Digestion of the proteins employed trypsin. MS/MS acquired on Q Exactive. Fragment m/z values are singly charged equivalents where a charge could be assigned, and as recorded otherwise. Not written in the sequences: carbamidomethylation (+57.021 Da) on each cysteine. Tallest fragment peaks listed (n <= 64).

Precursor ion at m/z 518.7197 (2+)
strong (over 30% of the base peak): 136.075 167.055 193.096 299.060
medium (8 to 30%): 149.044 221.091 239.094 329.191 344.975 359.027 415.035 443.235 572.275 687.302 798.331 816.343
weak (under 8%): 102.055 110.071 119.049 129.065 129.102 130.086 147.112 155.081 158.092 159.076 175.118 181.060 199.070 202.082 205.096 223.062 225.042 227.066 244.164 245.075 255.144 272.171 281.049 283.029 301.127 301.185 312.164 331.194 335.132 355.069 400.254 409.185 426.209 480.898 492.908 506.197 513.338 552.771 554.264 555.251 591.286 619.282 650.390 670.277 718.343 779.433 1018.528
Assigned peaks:
175.118	y1
272.171	y2
329.191	y3
443.235	y4
572.275	y5
687.302	y6
816.343	y7
221.091	b2
158.092	y1-NH3
255.144	y2-NH3
312.164	y3-NH3
426.209	y4-NH3
554.264	y5-H2O
555.251	y5-NH3
670.277	y6-NH3
798.331	y7-H2O
193.096	a2
155.081	internal GP
227.066	internal ED-H2O
245.075	internal ED
102.055	immonium E
136.075	immonium Y
Best hit: GYEDENGPR
How sure: firm, 99%
Elemental formula: C42H61N13O18
Monoisotopic mass: 1035.4258 Da
Error: -0.9 ppm
Share of listed intensity explained: 49%
Bond coverage: 7 of 8
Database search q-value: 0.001
Order not fixed by the main ion series: G1-Y2